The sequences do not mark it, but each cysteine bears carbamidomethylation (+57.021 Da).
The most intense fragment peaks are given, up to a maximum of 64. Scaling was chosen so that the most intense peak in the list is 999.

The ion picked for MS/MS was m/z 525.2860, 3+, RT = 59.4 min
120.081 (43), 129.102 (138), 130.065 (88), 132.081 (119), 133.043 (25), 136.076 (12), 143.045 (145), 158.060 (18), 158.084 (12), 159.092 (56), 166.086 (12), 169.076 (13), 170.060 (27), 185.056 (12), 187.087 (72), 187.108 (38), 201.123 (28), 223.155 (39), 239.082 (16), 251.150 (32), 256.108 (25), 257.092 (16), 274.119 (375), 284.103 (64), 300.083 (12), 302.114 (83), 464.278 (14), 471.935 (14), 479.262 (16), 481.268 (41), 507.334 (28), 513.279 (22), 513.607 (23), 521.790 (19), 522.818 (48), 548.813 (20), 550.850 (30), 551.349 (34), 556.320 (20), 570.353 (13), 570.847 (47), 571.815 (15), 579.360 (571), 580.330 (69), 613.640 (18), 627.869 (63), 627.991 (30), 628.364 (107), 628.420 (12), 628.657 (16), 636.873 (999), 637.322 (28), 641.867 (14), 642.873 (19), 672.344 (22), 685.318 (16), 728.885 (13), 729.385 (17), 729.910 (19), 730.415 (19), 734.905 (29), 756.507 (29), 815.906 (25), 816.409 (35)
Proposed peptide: DWN[+0.9840]GSTRKQLRVL (0.99)
Calculated monoisotopic mass: 1572.8372 Da
Backbone bonds with an ion: 8 of 12
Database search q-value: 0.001
Neutral mass: 1572.836 Da
Explained peaks: y5+ (628.420), y6+ (756.507), y8++ (507.334), y9++ (550.850), y10++ (579.360), y11++ (636.873), y12++ (729.910), b2+ (302.114), b11++ (672.344), y10-H2O++ (570.353), y10-NH3++ (570.847), y11-H2O++ (627.869), y11-NH3++ (628.364), b2-H2O+ (284.103), a2+ (274.119), imm(W) (159.092), y9++ isotope (551.349), y12++ isotope (730.415)

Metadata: Digestion enzyme: Asp-N. Spectra from Orbitrap Exploris 480, fragmentation method HCD.